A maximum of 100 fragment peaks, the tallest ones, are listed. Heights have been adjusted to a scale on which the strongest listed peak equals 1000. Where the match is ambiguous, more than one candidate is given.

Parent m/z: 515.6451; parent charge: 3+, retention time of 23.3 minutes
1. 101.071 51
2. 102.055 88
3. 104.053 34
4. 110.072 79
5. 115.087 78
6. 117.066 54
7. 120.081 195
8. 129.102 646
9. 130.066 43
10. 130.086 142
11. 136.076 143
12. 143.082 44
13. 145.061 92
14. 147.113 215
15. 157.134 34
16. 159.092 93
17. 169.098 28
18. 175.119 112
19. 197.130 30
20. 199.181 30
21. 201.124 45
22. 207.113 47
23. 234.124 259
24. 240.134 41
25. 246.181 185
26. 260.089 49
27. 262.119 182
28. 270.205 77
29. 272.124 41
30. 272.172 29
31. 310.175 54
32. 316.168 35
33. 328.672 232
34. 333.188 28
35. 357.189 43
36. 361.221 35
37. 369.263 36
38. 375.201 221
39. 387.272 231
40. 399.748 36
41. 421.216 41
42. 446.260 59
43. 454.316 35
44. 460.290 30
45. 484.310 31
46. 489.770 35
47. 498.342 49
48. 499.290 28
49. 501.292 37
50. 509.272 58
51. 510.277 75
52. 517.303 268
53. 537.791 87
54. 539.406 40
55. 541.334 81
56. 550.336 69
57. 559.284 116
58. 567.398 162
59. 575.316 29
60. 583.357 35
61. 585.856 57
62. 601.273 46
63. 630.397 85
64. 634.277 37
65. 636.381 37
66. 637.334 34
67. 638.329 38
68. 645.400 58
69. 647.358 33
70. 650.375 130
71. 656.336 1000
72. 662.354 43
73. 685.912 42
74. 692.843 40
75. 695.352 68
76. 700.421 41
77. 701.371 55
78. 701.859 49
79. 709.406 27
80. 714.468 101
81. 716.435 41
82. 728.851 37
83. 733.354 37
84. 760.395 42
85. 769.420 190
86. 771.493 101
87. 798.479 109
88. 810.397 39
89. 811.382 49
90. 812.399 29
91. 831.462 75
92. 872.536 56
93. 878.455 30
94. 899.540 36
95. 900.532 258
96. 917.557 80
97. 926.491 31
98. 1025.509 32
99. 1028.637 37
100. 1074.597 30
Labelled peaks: y1-H2O (129.10), y5 (517.30), b8 (900.53), y1 (147.11), F immonium (120.08), y2 (246.18), b5 (567.40), y1-NH3 (130.09), b12++ (650.38), b6 (714.47), b7 (771.49), E immonium (102.06), y10-NH3++ (537.79), b10-H2O++ (541.33), y8 (831.46), b10++ (550.34), y4 (446.26), y6 (645.40), b11++ (585.86), a8 (872.54), internal AAE (272.12), a5 (539.41), b9 (1028.64), b4 (454.32), y9++ (489.77), a2 (199.18), y10-NH3 (1074.60), y5-H2O (499.29)
ID: LLRAIFGEKAAEVK 99%
Molecular formula: C71H121N19O19; Calculated monoisotopic mass: 1543.9086 Da; Error: +3.1 ppm; Source protein: DNA-directed RNA polymerase subunit beta (rpoB, B2UQY2); Position in protein: 849-862; Organism: Akkermansia muciniphila; Neutral mass: 1543.913 Da; Residues the ladder does not order: L1-A4

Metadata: Derived from Akkermansia muciniphila ATCC BAA-835. Recorded for this sample: strain: MucT (ATCC BAA-835); material: cells; medium: basal medium; treatment: vehicle control; time: 12 h. Proteolytic enzyme: trypsin. The instrument in this experiment was Orbitrap Exploris 480; ions were fragmented by HCD.